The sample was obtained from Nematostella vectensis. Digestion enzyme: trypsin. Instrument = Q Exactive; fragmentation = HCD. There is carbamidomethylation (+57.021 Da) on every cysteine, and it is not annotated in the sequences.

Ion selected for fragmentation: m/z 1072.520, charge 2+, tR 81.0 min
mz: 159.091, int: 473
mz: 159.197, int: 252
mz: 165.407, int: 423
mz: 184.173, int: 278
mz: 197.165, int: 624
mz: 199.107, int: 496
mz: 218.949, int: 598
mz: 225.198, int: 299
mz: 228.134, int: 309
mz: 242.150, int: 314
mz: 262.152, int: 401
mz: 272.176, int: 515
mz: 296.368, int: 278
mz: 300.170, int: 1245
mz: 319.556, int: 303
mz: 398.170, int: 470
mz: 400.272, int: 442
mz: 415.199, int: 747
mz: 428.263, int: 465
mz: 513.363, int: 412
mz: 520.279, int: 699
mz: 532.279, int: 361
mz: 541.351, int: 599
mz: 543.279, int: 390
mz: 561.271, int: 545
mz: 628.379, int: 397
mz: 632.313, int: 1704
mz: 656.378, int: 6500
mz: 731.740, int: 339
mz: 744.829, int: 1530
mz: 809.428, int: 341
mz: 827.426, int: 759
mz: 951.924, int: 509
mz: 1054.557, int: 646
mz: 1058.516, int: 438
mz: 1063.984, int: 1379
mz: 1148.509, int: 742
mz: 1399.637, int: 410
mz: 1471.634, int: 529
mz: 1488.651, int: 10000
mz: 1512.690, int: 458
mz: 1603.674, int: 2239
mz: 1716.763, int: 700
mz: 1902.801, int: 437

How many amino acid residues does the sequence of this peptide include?
Number of residues: 18.

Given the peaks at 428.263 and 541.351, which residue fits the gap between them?
Delta = 113.088; match: leucine or isoleucine (L/I) (residue mass 113.084).

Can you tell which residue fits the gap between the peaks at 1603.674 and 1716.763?
Difference 113.089, in line with leucine or isoleucine (L/I) (residue mass 113.084).

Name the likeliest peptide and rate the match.
KIWLDPNECNEIANANSR
Est. probability: 99%

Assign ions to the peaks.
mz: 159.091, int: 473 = immonium W
mz: 159.197, int: 252 = ?
mz: 165.407, int: 423 = ?
mz: 184.173, int: 278 = ?
mz: 197.165, int: 624 = ?
mz: 199.107, int: 496 = ?
mz: 218.949, int: 598 = ?
mz: 225.198, int: 299 = ?
mz: 228.134, int: 309 = ?
mz: 242.150, int: 314 = ?
mz: 262.152, int: 401 = y2
mz: 272.176, int: 515 = internal-IW-28
mz: 296.368, int: 278 = ?
mz: 300.170, int: 1245 = internal-IW
mz: 319.556, int: 303 = ?
mz: 398.170, int: 470 = ?
mz: 400.272, int: 442 = a3
mz: 415.199, int: 747 = internal-WLD
mz: 428.263, int: 465 = b3
mz: 513.363, int: 412 = ?
mz: 520.279, int: 699 = ?
mz: 532.279, int: 361 = ?
mz: 541.351, int: 599 = b4
mz: 543.279, int: 390 = ?
mz: 561.271, int: 545 = y5
mz: 628.379, int: 397 = a5
mz: 632.313, int: 1704 = y6
mz: 656.378, int: 6500 = b5
mz: 731.740, int: 339 = ?
mz: 744.829, int: 1530 = y13(2+)
mz: 809.428, int: 341 = ?
mz: 827.426, int: 759 = ?
mz: 951.924, int: 509 = y16(2+)
mz: 1054.557, int: 646 = ?
mz: 1058.516, int: 438 = ?
mz: 1063.984, int: 1379 = ?
mz: 1148.509, int: 742 = y10
mz: 1399.637, int: 410 = b11
mz: 1471.634, int: 529 = y13-17
mz: 1488.651, int: 10000 = y13
mz: 1512.690, int: 458 = ?
mz: 1603.674, int: 2239 = y14
mz: 1716.763, int: 700 = y15
mz: 1902.801, int: 437 = ?

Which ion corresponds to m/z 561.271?
mz=561.271; ion=y5; description=the last 5 residues (NANSR), charge 1+

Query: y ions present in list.
y2, y5, y6, y10, y13, y14, y15 and y16.

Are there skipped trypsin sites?
1 skipped, after K1.